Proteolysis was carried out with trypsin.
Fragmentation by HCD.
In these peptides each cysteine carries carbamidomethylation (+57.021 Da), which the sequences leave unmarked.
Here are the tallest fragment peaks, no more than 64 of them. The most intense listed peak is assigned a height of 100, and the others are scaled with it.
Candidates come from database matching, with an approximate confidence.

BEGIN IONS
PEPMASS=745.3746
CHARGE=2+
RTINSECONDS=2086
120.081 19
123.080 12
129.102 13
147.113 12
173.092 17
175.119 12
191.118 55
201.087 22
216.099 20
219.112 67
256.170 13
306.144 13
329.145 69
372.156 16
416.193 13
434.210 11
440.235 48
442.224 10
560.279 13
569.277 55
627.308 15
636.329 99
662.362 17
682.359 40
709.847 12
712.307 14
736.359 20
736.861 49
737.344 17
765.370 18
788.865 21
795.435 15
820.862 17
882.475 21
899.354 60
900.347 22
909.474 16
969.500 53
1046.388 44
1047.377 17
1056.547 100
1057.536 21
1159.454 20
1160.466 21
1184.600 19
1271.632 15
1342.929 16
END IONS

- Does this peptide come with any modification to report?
  No, there is none to report.

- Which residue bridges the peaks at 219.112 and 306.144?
  Subtraction gives 87.032, which matches the residue mass of serine (S) (87.032).

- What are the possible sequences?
  AFSQSSSLIEHQR (0.85) / something unlisted (0.15)

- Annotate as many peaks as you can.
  [(120.08, "imm. F"), (175.12, "y1"), (191.12, "a2"), (219.11, "b2"), (306.14, "b3"), (416.19, "b4-H2O"), (440.24, "y3"), (569.28, "y4"), (627.31, "y11-H2O++"), (682.36, "y5"), (709.85, "y12++"), (736.36, "precursor-H2O++"), (736.86, "precursor-NH3++"), (795.44, "y6"), (882.48, "y7"), (969.50, "y8"), (1056.55, "y9"), (1184.60, "y10"), (1271.63, "y11")]

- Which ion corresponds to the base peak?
  That peak, m/z 1056.547, is y9: the last 9 residues (SSSLIEHQR), charge 1+.

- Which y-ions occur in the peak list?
  y1, y3, y4, y5, y6, y7, y8, y9, y10, y11 and y12.